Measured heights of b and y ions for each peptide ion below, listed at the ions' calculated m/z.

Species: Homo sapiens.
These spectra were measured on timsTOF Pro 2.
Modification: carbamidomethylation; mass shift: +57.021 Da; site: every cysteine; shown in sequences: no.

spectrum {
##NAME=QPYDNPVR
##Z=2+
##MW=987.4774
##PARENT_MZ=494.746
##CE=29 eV
(274.1874, 44%) y2+|(371.2401, 35%) y3+|(389.1819, 58%) b3+|(485.2831, 100%) y4+|(600.3100, 88%) y5+|(763.3734, 81%) y6+|(814.3730, 36%) b7+|(860.4261, 36%) y7+
}

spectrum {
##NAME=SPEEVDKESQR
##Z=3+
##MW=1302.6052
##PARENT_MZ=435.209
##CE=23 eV
(314.1347, 66%) b3+|(519.2521, 27%) y4+|(560.2675, 100%) y9++|(647.3471, 44%) y5+|(762.3741, 25%) y6+
}

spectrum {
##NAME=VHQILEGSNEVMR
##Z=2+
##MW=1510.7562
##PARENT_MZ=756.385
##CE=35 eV
(237.1346, 69%) b2+|(365.1932, 78%) b3+|(478.2773, 48%) b4+|(534.2704, 69%) y4+|(648.3134, 40%) y5+|(720.4039, 47%) b6+|(735.3454, 26%) y6+|(792.3669, 35%) y7+|
(921.4095, 47%) y8+|(1034.4935, 100%) y9+|(1147.5776, 31%) y10+|(1275.6361, 17%) y11+
}

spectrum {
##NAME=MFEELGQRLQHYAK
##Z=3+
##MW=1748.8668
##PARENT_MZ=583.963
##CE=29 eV
(408.1588, 27%) b3+|(537.2014, 38%) b4+|(550.8016, 13%) y9++|(552.7789, 44%) b9++|(607.3436, 6%) y10++|(646.3307, 12%) y5+|(650.2854, 22%) b5+|(671.8649, 63%) y11++|
(736.3862, 77%) y12++|(809.9205, 100%) y13++
}

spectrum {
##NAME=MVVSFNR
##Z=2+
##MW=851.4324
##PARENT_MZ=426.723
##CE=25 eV
(231.1162, 2%) b2+|(289.1619, 4%) y2+|(330.1846, 4%) b3+|(436.2303, 7%) y3+|(523.2623, 46%) y4+|(622.3307, 100%) y5+|(721.3992, 12%) y6+
}

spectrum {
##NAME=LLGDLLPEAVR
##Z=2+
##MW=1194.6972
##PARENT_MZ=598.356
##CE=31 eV
(227.1754, 21%) b2+|(274.1874, 19%) y2+|(284.1969, 13%) b3+|(345.2245, 25%) y3+|(399.2238, 43%) b4+|(474.2671, 23%) y4+|(512.3079, 26%) b5+|(571.3198, 94%) y5+|
(625.3920, 14%) b6+|(684.4039, 77%) y6+|(797.4880, 42%) y7+|(912.5149, 17%) y8+|(969.5364, 100%) y9+|(1082.6205, 22%) y10+
}

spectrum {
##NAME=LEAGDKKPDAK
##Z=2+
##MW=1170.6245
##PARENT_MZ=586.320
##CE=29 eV
(314.1711, 100%) b3+|(430.2296, 54%) y4+|(486.2195, 43%) b5+|(558.3246, 59%) y5+|(614.3144, 41%) b6+|(686.4196, 39%) y6+|(742.4094, 72%) b7+|(801.4465, 24%) y7+|
(858.4680, 70%) y8+|(929.5051, 72%) y9+|(954.4891, 31%) b9+|(1025.5262, 25%) b10+|(1058.5476, 36%) y10+
}

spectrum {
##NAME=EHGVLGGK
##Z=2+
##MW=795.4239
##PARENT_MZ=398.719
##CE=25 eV
(204.1343, 5%) y2+|(261.1557, 11%) y3+|(267.1088, 23%) b2+|(324.1302, 19%) b3+|(374.2398, 13%) y4+|(423.1987, 10%) b4+|(473.3082, 8%) y5+|(530.3297, 100%) y6+|
(536.2827, 5%) b5+|(593.3042, 13%) b6+|(650.3256, 4%) b7+|(667.3886, 6%) y7+
}

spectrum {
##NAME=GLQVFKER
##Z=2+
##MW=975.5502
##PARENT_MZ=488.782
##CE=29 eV
(299.1714, 18%) b3+|(304.1616, 20%) y2+|(398.2398, 15%) b4+|(432.2565, 36%) y3+|(579.3250, 62%) y4+|(678.3933, 100%) y5+|(802.4457, 11%) b7+|(806.4519, 43%) y6+
}

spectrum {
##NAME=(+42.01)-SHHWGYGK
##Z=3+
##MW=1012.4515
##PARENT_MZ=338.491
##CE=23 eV
(204.1343, 39%) y2+|(267.1088, 100%) b2+|(367.1976, 64%) y3+|(374.1823, 26%) y6++|(404.1677, 41%) b3+|(424.2191, 61%) y4+|(442.7117, 56%) y7++|(610.2984, 46%) y5+|
(647.2685, 61%) b5+|(747.3573, 25%) y6+|(810.3318, 59%) b6+
}

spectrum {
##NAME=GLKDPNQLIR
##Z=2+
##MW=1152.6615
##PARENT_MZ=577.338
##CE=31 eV
(299.2078, 50%) b3+|(414.2347, 13%) b4+|(511.2875, 45%) b5+|(529.3456, 20%) y4+|(643.3886, 45%) y5+|(740.4413, 61%) y6+|(855.4683, 100%) y7+|(979.5571, 17%) b9+|
(983.5632, 15%) y8+
}

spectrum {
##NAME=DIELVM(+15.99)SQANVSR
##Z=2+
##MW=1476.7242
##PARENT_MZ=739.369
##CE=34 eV
(262.1510, 32%) y2+|(358.1609, 48%) b3+|(471.2449, 59%) b4+|(475.2623, 21%) y4+|(546.2994, 33%) y5+|(570.3134, 46%) b5+|(674.3580, 25%) y6+|(717.3488, 53%) b6+|
(761.3900, 100%) y7+|(804.3808, 35%) b7+|(908.4254, 60%) y8+|(932.4393, 31%) b8+|(1003.4765, 10%) b9+|(1007.4938, 56%) y9+|(1117.5194, 16%) b10+|(1120.5779, 37%) y10+|
(1216.5878, 10%) b11+|(1249.6205, 4%) y11+
}

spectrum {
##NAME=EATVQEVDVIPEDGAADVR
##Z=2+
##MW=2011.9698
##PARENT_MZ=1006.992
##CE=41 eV
(274.1874, 61%) y2+|(302.1347, 39%) b3+|(401.2031, 49%) b4+|(460.2514, 33%) y4+|(529.2617, 16%) b5+|(588.3100, 7%) y6+|(658.3043, 35%) b6+|(757.3727, 77%) b7+|
(872.3996, 34%) b8+|(929.4323, 100%) y9+|(971.4680, 51%) b9+|(1042.5164, 41%) y10+|(1084.5521, 59%) b10+|(1141.5848, 33%) y11+|(1256.6117, 7%) y12+|(1355.6802, 20%) y13+
}